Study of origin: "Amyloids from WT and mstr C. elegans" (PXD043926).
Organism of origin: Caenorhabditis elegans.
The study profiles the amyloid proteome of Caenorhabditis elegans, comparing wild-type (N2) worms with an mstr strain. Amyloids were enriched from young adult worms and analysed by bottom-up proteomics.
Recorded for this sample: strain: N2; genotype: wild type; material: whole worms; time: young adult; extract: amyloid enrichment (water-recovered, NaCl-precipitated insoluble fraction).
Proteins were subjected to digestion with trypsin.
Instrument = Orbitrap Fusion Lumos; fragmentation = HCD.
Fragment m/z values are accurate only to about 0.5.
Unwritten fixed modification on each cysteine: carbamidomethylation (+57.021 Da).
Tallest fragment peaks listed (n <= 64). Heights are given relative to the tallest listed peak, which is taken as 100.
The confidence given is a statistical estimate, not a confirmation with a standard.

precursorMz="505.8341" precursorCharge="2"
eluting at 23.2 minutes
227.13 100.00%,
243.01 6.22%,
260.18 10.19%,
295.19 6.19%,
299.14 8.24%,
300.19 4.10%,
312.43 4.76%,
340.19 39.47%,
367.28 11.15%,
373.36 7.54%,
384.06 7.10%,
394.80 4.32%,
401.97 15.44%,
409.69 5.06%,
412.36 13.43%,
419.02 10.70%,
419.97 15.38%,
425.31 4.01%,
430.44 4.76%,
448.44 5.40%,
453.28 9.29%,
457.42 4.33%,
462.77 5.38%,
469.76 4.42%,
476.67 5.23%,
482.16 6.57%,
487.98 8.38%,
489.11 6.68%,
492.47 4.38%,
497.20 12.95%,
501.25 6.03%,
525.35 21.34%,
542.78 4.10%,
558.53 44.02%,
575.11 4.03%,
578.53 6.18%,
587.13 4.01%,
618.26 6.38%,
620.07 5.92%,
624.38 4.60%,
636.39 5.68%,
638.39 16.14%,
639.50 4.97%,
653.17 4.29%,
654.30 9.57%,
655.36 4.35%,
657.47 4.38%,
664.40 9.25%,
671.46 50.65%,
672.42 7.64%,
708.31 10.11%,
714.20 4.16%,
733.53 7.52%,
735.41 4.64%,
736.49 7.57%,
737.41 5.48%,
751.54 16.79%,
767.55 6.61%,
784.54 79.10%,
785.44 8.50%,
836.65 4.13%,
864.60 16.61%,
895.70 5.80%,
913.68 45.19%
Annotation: 260.18 y2, 373.36 y3, 558.53 y5, 671.46 y6, 784.54 y7, 913.68 y8, 227.13 b2, 340.19 b3, 453.28 b4, 638.39 b6, 751.54 b7, 864.60 b8, 767.55 y7-NH3, 895.70 y8-H2O, 733.53 b7-H2O, 425.31 a4, 639.50 b6 iso1, 672.42 y6 iso1, 785.44 y7 iso1
Peptide matches: {"PEIIGKLLK": "confident, 99%"}
Modified residues: none
Chemical formula: C48H87N11O12
Calculated mass: 1009.6536 Da
Error: +0.1 ppm
Share of listed intensity explained: 60%
Bond coverage: 7 of 8
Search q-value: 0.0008
Source protein: Small ribosomal subunit protein eS7 (rps-7, Q23312)
Residues: 2-10
Organism: Caenorhabditis elegans
Residues the ladder does not order: G5-K6